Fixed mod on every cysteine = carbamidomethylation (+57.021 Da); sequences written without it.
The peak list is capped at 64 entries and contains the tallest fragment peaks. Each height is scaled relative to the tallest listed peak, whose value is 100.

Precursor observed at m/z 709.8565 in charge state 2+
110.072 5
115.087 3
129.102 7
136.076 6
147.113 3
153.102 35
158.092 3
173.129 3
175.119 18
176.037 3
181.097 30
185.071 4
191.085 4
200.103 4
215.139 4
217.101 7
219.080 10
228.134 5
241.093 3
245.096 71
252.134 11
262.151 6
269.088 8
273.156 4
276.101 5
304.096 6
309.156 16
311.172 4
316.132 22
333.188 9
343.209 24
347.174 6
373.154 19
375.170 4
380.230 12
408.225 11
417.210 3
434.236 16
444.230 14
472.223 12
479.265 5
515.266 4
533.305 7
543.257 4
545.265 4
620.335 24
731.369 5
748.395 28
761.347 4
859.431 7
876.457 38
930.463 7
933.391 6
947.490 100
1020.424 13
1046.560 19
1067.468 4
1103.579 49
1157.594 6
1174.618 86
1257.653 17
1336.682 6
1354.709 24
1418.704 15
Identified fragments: 175.12 [y1+ +R], 262.15 [y2+ +S], 333.19 [y3+ +A], 434.24 [y4+ +T], 533.31 [y5+ +V], 620.34 [y6+ +S], 748.40 [y7+ +Q], 876.46 [y8+ +Q], 947.49 [y9+ +A], 1046.56 [y10+ +V], 1103.58 [y11+ +G], 1174.62 [y12+ +A], 245.10 [b2+ +PM(ox)], 316.13 [b3+ +A], 373.15 [b4+ +G], 472.22 [b5+ +V], 543.26 [b6+ +A], 158.09 [y1-NH3+], 417.21 [y4-NH3+], 731.37 [y7-NH3+], 859.43 [y8-NH3+], 930.46 [y9-NH3+], 515.27 [y10-NH3++], 1157.59 [y12-NH3+], 1257.65 [y13-CH4SO+], 181.10 [b2-CH4SO+], 252.13 [b3-CH4SO+], 309.16 [b4-CH4SO+], 408.23 [b5-CH4SO+], 479.27 [b6-CH4SO+], 217.10 [a2+], 444.23 [a5+], 1418.70 [parent+], 191.09 [int. M(ox)A-CO], 200.10 [int. AQ], 219.08 [int. M(ox)A], 228.13 [int. AGV], 276.10 [int. M(ox)AG], 375.17 [int. M(ox)AGV]
Leading candidate: PM(ox)AGVAQQSVTASR
Est. probability: 95%
Also possible: P(ox)MAGVAQQSVTASR (5%)
Positional isomers that this scan does not fully resolve.
Modified residues: oxidation on M2; Theoretical neutral mass: 1417.6984 Da; Precursor error: +0.1 ppm; Matched intensity: 78%; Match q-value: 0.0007; Observed mass: 1417.698 Da; Stretches of unproven order: P1-M2

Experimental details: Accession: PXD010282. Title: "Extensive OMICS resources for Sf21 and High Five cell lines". The study covers Spodoptera frugiperda and Trichoplusia ni. The protease here was trypsin. The peak lists were processed by MaxQuant, which moves fragments of known charge to their 1+ m/z.